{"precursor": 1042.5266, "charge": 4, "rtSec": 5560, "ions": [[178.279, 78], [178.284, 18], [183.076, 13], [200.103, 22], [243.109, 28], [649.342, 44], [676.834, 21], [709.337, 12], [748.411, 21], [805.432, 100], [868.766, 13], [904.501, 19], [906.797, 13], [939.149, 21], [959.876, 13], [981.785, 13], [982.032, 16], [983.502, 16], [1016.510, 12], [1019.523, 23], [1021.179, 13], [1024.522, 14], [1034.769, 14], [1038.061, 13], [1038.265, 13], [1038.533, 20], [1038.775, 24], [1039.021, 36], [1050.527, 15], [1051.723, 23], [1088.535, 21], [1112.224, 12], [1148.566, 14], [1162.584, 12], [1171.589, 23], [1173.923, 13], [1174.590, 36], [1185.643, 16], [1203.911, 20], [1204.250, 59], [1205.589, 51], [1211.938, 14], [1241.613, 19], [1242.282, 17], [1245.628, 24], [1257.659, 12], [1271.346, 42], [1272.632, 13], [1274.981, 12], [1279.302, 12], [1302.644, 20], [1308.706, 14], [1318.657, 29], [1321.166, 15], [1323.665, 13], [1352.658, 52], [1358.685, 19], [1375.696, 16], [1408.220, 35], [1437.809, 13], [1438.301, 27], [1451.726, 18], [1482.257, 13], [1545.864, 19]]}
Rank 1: AQMTM[Oxidation]IQAITDALRTELKNDENVLVFGEDVGVNGGVFR
Assignment confidence: tentative, 50%
Close rivals: AQM[Oxidation]TMIQAITDALRTELKNDENVLVFGEDVGVNGGVFR (tentative, 40%)
Protein: Pyruvate dehydrogenase E1 component subunit beta (pdhB, P21882); Protein positions: 2-39; Organism: Bacillus subtilis; Measured neutral mass: 4166.077 Da
Assigned peaks, assuming the first:
183.076,b2-NH3
200.103,b2
649.342,y6
676.834,y13++
748.411,y7
805.432,y8
904.501,y9
939.149,b25+++
1019.523,y10
1038.265,prec-NH3++++
1088.535,b29+++
1148.566,y11
1205.589,y12
1352.658,y13
1358.685,b24++
1408.220,b25++
1451.726,y14

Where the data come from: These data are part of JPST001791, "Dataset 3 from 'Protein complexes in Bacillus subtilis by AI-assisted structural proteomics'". Sample from Bacillus subtilis subsp. subtilis str. 168. In-cell crosslinking mass spectrometry with the cleavable crosslinker DSSO was used to map protein-protein interactions in Bacillus subtilis. For this dataset the soluble proteome of crosslinked cells was separated by protein size exclusion chromatography into pools, each digested, with crosslinked peptides enriched and fractionated by cation exchange and peptide size exclusion chromatography before LC-MS; results were used to validate AlphaFold-Multimer models. Sample conditions: strain: 168; material: cells, soluble proteome; treatment: in-cell crosslinking with DSSO; extract: crosslinked peptides enriched by cation exchange and size exclusion chromatography. The sample was digested using trypsin. Note that the instrument was Orbitrap Fusion Lumos.